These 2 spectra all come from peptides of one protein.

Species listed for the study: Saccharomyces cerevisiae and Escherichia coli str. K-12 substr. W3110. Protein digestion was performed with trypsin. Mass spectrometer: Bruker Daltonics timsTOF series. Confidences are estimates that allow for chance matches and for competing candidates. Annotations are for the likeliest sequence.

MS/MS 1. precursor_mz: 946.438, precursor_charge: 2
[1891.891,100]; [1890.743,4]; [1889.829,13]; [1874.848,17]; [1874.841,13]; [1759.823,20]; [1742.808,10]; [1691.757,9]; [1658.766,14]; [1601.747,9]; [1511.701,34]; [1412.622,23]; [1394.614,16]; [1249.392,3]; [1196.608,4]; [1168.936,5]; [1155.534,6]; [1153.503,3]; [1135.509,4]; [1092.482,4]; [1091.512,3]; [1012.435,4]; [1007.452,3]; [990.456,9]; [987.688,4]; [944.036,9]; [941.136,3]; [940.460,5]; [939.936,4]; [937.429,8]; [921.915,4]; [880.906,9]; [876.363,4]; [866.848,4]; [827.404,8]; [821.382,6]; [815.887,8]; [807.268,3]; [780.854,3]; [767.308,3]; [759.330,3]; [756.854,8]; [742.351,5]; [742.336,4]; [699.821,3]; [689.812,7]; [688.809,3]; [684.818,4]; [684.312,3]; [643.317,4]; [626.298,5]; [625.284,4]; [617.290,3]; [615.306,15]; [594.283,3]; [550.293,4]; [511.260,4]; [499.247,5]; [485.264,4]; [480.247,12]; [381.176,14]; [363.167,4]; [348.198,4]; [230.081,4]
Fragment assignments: [(381.176, "y3"), (480.247, "y4"), (643.317, "y5"), (1691.757, "y15"), (615.306, "b6"), (827.404, "b8"), (990.456, "b9"), (1091.512, "b10"), (625.284, "b12++"), (1412.622, "b13"), (1511.701, "b14"), (1658.766, "b15"), (1759.823, "b16"), (363.167, "y3-H2O"), (1394.614, "b13-H2O"), (821.382, "b15-NH3++"), (1742.808, "b16-NH3"), (937.429, "precursor-H2O++")]
Suggested sequence: VTGDKNPDYTGTYVFTN
How sure: very strong, 99%
Close rivals: none

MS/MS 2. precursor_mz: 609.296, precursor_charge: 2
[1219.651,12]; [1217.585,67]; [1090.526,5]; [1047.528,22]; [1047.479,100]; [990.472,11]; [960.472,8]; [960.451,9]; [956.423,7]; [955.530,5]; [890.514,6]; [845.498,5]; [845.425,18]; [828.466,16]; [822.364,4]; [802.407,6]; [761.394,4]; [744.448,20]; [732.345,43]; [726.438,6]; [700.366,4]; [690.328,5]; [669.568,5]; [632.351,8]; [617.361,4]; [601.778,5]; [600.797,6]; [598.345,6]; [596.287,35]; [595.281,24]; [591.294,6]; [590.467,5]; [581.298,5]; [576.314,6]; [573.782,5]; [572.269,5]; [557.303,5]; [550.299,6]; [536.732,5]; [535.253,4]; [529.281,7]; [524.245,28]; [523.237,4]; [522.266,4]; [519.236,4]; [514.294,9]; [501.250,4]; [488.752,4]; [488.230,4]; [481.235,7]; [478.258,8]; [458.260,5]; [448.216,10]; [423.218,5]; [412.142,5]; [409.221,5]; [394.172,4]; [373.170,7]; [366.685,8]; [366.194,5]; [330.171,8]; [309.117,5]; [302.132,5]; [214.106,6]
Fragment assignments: [(448.216, "y4"), (595.281, "y5"), (732.345, "y6"), (845.425, "y7"), (423.218, "y7++"), (960.451, "y8"), (1047.479, "y9"), (524.245, "y9++"), (573.782, "y10++"), (373.170, "b4"), (1217.585, "precursor"), (302.132, "internal VSD")]
Suggested sequence: AVSDIHFRESG
How sure: very strong, 99%
Close rivals: none

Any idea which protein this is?
Galactose-1-phosphate uridylyltransferase (galT, P09148, Escherichia coli).

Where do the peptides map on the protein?
VTGDKNPDYTGTYVFTN (61-77), AVSDIHFRESG (337-347).

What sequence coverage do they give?
28 of 348 residues (8%).